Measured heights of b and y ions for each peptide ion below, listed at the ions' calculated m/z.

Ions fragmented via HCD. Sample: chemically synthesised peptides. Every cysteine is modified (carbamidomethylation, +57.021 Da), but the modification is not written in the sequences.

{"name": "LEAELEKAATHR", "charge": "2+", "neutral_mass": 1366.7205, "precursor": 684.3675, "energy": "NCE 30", "ions": [[175.119, 267, "y1+"], [243.134, 433, "b2+"], [314.171, 311, "b3+"], [413.226, 173, "y3+"], [443.214, 282, "b4+"], [463.264, 140, "y8++"], [484.263, 222, "y4+"], [527.786, 137, "y9++"], [555.300, 453, "y5+"], [556.298, 184, "b5+"], [563.304, 999, "y10++"], [627.826, 235, "y11++"], [683.395, 503, "y6+"], [812.437, 649, "y7+"], [813.435, 187, "b7+"], [925.521, 392, "y8+"], [955.509, 49, "b9+"], [1054.564, 156, "y9+"], [1125.601, 378, "y10+"], [1193.616, 59, "b11+"]]}

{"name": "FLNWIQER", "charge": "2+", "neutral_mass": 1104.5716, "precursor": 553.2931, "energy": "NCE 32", "ions": [[175.119, 103, "y1+"], [261.160, 275, "b2+"], [304.162, 54, "y2+"], [366.195, 19, "y5++"], [375.203, 154, "b3+"], [423.217, 12, "y6++"], [432.220, 265, "y3+"], [479.759, 5, "y7++"], [545.304, 476, "y4+"], [561.282, 21, "b4+"], [674.366, 3, "b5+"], [731.383, 391, "y5+"], [845.426, 999, "y6+"], [958.510, 96, "y7+"]]}

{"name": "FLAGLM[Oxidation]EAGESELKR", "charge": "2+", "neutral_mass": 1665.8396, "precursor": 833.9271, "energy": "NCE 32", "ions": [[175.119, 470, "y1+"], [261.160, 727, "b2+"], [303.214, 99, "y2+"], [332.197, 96, "b3+"], [389.218, 294, "b4+"], [416.298, 178, "y3+"], [502.302, 85, "b5+"], [583.280, 349, "y10++"], [639.822, 157, "y11++"], [668.332, 566, "y12++"], [703.851, 975, "y13++"], [760.393, 249, "y14++"], [761.415, 87, "y6+"], [818.437, 928, "y7+"], [889.474, 816, "y8+"], [1018.516, 999, "y9+"], [1165.552, 654, "y10+"], [1278.636, 165, "y11+"], [1335.657, 321, "y12+"], [1406.694, 260, "y13+"]]}

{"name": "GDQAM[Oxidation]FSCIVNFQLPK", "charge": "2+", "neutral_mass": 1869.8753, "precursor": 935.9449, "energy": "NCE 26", "ions": [[147.113, 63, "y1+"], [173.056, 38, "b2+"], [244.166, 999, "y2+"], [301.114, 217, "b3+"], [357.250, 296, "y3+"], [372.151, 263, "b4+"], [485.308, 166, "y4+"], [519.187, 249, "b5+"], [632.377, 203, "y5+"], [666.255, 189, "b6+"], [746.420, 504, "y6+"], [750.373, 46, "y12++"], [753.287, 80, "b7+"], [785.891, 36, "y13++"], [845.488, 395, "y7+"], [849.921, 26, "y14++"], [913.318, 57, "b8+"], [958.572, 188, "y8+"], [1026.402, 86, "b9+"], [1118.603, 331, "y9+"], [1125.470, 90, "b10+"], [1205.635, 546, "y10+"], [1239.513, 31, "b11+"], [1352.703, 351, "y11+"], [1386.582, 30, "b12+"], [1499.739, 106, "y12+"], [1514.640, 15, "b13+"], [1570.776, 26, "y13+"], [1627.724, 42, "b14+"]]}

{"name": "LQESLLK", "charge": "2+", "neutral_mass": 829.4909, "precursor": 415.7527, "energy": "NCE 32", "ions": [[147.113, 545, "y1+"], [230.660, 3, "y4++"], [242.150, 382, "b2+"], [260.197, 710, "y2+"], [359.211, 13, "y6++"], [371.193, 43, "b3+"], [373.281, 193, "y3+"], [458.225, 149, "b4+"], [460.313, 453, "y4+"], [589.356, 999, "y5+"], [717.414, 622, "y6+"]]}

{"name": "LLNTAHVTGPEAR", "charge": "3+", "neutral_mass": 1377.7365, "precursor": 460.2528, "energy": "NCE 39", "ions": [[175.119, 329, "y1+"], [188.103, 79, "y3++"], [227.175, 85, "b2+"], [236.629, 20, "y4++"], [246.156, 460, "y2+"], [325.685, 20, "b6++"], [341.218, 25, "b3+"], [375.199, 31, "y3+"], [433.728, 295, "y8++"], [469.246, 62, "y9++"], [472.251, 103, "y4+"], [519.770, 39, "y10++"], [529.273, 322, "y5+"], [576.791, 76, "y11++"], [630.321, 999, "y6+"], [633.333, 49, "y12++"], [650.362, 23, "b6+"], [729.389, 729, "y7+"], [866.448, 372, "y8+"], [937.485, 113, "y9+"]]}

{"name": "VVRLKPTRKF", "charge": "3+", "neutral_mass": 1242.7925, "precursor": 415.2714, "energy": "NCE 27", "ions": [[166.086, 54, "y1+"], [199.144, 46, "b2+"], [294.181, 15, "y2+"], [298.716, 153, "b5++"], [324.695, 634, "y5++"], [347.242, 72, "b6++"], [355.245, 118, "b3+"], [388.742, 12, "y6++"], [450.282, 26, "y3+"], [468.329, 110, "b4+"], [475.817, 22, "b8++"], [523.335, 170, "y8++"], [539.864, 121, "b9++"], [551.330, 188, "y4+"], [572.869, 466, "y9++"], [596.424, 530, "b5+"], [648.383, 999, "y5+"]]}

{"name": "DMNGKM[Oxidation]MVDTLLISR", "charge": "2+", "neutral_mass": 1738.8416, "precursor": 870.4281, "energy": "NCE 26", "ions": [[175.119, 452, "y1+"], [262.151, 673, "y2+"], [361.118, 321, "b3+"], [375.235, 480, "y3+"], [546.234, 399, "b5+"], [661.862, 535, "y11++"], [690.373, 375, "y12++"], [702.451, 651, "y6+"], [747.394, 943, "y13++"], [812.915, 851, "y14++"], [817.478, 652, "y7+"], [916.546, 404, "y8+"], [1038.405, 370, "b9+"], [1047.587, 397, "y9+"], [1194.622, 999, "y10+"], [1322.717, 333, "y11+"]]}

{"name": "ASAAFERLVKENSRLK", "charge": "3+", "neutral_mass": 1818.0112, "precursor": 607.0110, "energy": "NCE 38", "ions": [[147.113, 216, "y1+"], [159.076, 526, "b2+"], [230.114, 167, "b3+"], [260.197, 62, "y2+"], [301.151, 53, "b4+"], [309.190, 25, "y5++"], [367.185, 34, "b7++"], [373.711, 27, "y6++"], [416.298, 38, "y3+"], [437.759, 76, "y7++"], [503.330, 109, "y4+"], [601.830, 28, "b11++"], [617.373, 337, "y5+"], [621.886, 196, "y10++"], [686.407, 228, "y11++"], [733.363, 89, "b7+"], [746.416, 396, "y6+"], [759.941, 699, "y12++"], [795.460, 999, "y13++"], [830.978, 773, "y14++"], [846.447, 107, "b8+"], [874.494, 847, "y15++"], [874.510, 847, "y7+"], [945.515, 50, "b9+"], [973.579, 119, "y8+"], [1086.663, 69, "y9+"]]}